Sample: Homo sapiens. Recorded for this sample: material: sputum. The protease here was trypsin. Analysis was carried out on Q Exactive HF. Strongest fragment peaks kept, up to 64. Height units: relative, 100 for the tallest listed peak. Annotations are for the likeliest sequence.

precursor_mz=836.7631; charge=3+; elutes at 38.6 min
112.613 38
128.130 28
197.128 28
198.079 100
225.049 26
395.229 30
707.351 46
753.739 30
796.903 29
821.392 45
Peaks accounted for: 707.351 y6; 821.392 y7 +N; 395.229 b4; 197.128 a2
Best candidate: (pyro)-QIGLYPVLVIDSSGYVNPNYTGR
Confidence: 0.60
Measured neutral mass: 2507.267 Da